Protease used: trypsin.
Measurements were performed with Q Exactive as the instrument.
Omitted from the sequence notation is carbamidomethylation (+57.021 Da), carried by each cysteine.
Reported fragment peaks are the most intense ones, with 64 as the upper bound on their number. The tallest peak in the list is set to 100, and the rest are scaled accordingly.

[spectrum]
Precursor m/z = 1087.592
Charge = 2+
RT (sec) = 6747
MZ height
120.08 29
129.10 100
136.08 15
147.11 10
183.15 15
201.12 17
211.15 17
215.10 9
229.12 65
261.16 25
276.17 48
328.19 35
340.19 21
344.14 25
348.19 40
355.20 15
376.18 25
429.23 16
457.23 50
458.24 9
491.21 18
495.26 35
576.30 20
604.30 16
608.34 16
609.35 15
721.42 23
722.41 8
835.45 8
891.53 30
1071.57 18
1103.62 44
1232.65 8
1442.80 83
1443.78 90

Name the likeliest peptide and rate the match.
LDVEFKPLEPDGILLFSGGK (confidence 99%)

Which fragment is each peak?
120.08 -> Imm-F | 129.10 -> y_1-H2O | 147.11 -> y_1 | 201.12 -> a_2 | 211.15 -> int. PL | 215.10 -> int. DV | 229.12 -> b_2 | 261.16 -> y_3 | 276.17 -> int. FK | 328.19 -> b_3 | 340.19 -> int. PLE | 344.14 -> int. DVE | 348.19 -> y_4 | 429.23 -> a_4 | 457.23 -> b_4 | 491.21 -> int. DVEF | 495.26 -> y_5 | 576.30 -> b_10-NH3²⁺ | 604.30 -> b_5 | 608.34 -> y_6 | 721.42 -> y_7 | 891.53 -> y_9 | 1071.57 -> b_9 | 1103.62 -> y_11 | 1232.65 -> y_12 | 1442.80 -> y_14

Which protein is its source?
Heparan sulfate proteoglycan 2 (Hspg2, F1LTJ5), residues 3971 to 3990 (shared; other genes: 1).

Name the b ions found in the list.
b2, b3, b4, b5 and b9.